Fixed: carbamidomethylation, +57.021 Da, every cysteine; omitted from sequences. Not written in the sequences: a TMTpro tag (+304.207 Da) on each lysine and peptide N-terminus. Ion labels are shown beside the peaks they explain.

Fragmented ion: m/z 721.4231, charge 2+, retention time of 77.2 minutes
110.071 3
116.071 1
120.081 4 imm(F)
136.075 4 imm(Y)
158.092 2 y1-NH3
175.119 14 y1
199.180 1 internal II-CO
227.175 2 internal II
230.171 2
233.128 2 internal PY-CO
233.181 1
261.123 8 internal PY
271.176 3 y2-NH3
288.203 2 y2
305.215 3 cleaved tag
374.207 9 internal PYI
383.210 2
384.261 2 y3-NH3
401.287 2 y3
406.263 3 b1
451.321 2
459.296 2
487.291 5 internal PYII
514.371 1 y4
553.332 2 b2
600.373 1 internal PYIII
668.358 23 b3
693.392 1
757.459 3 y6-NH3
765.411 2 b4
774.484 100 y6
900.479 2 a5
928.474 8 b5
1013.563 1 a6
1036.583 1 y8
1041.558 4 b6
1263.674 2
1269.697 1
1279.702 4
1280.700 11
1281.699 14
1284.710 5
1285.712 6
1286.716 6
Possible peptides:
1) TFDPYIIIR: 99%
Calculated mass: 1440.8301 Da; Matched intensity: 77%; Backbone bonds with an ion: 8 of 8; Source protein: KRR1 small subunit processome component homolog (KRR1, Q13601); Residues: 107-115; Organism: Homo sapiens; Precursor neutral mass: 1440.832 Da

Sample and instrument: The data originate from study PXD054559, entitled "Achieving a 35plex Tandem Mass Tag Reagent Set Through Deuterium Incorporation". Sample species: Homo sapiens. The protease used was trypsin. How were the ions fragmented? By HCD.